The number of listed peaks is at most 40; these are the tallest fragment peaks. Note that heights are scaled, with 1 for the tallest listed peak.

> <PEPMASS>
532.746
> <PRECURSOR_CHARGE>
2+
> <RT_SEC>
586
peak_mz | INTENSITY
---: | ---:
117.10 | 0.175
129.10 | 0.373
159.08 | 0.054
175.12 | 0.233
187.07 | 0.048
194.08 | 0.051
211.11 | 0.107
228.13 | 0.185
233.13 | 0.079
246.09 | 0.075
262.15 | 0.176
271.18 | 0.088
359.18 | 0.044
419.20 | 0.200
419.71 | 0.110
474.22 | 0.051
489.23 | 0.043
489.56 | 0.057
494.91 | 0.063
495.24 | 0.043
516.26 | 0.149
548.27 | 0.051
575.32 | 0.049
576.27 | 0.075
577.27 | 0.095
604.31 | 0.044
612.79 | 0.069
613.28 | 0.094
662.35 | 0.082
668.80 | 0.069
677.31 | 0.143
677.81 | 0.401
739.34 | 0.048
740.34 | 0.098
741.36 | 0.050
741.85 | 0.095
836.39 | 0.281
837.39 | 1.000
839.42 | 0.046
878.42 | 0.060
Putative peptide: GEDTSSIEAR (very likely, 90%)
Modified residues: none
Monoisotopic mass: 1063.4782 Da
Share of listed intensity explained: 10%
Bond coverage: 4 of 9
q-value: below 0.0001
Protein match: Serine--tRNA ligase (serS, B2UPP6)
Protein positions: 67-76
Residues whose order the peaks leave open: G1-E2, D3-T4, S6-A9
Ions assigned: 159.08: a2 | 175.12: y1 | 187.07: b2 | 575.32: y5 | 662.35: y6 | 878.42: y8

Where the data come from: organism=Akkermansia muciniphila ATCC BAA-835. Recorded for this sample: strain: MucT (ATCC BAA-835); material: cells; medium: basal medium; treatment: vehicle control; time: 12 h. The proteins were cleaved with trypsin. Mass spectrometer Orbitrap Exploris 480, fragmentation HCD.